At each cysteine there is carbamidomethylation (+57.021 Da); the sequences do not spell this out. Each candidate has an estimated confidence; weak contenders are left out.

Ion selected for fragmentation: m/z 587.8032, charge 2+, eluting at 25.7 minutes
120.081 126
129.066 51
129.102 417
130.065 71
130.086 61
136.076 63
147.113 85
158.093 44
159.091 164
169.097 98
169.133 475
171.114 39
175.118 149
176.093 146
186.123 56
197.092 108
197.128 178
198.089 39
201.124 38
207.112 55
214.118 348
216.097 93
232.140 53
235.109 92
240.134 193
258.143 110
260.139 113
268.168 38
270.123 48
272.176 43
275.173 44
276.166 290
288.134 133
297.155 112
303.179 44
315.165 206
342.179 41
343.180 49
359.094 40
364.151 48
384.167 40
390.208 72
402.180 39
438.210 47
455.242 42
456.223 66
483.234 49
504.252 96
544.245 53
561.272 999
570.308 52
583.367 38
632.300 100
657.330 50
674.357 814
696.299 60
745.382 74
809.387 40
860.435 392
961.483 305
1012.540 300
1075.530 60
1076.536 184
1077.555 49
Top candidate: VNTWLGNSAGR
Reliability: 0.99
Could also be: none found
Modified residues: none
Elemental formula: C50H79N17O16
Theoretical neutral mass: 1173.5891 Da
Mass error: +2.4 ppm
Share of listed intensity explained: 54%
Backbone bonds with an ion: 10 of 10
Stretches of unproven order: none
What each peak is:
120.081 126 n/a
129.066 51 int. AG
129.102 417 n/a
130.065 71 n/a
130.086 61 n/a
136.076 63 n/a
147.113 85 n/a
158.093 44 y(1)-17
159.091 164 immonium W
169.097 98 n/a
169.133 475 n/a
171.114 39 int. LG
175.118 149 y(1)
176.093 146 n/a
186.123 56 a(2)
197.092 108 b(2)-17
197.128 178 n/a
198.089 39 int. NT-18
201.124 38 n/a
207.112 55 n/a
214.118 348 b(2)
216.097 93 int. NT
232.140 53 y(2)
235.109 92 n/a
240.134 193 n/a
258.143 110 n/a
260.139 113 int. TW-28
268.168 38 n/a
270.123 48 int. TW-18
272.176 43 n/a
275.173 44 n/a
276.166 290 n/a
288.134 133 int. TW
297.155 112 b(3)-18
303.179 44 y(3)
315.165 206 b(3)
342.179 41 n/a
343.180 49 n/a
359.094 40 n/a
364.151 48 n/a
384.167 40 n/a
390.208 72 y(4)
402.180 39 n/a
438.210 47 n/a
455.242 42 n/a
456.223 66 n/a
483.234 49 b(4)-18
504.252 96 y(5)
544.245 53 y(6)-17
561.272 999 y(6)
570.308 52 n/a
583.367 38 n/a
632.300 100 n/a
657.330 50 y(7)-17
674.357 814 y(7)
696.299 60 n/a
745.382 74 n/a
809.387 40 n/a
860.435 392 y(8)
961.483 305 y(9)
1012.540 300 n/a
1075.530 60 y(10)
1076.536 184 n/a
1077.555 49 n/a

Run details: Proteolysis: trypsin. Run on Q Exactive, fragmented with HCD.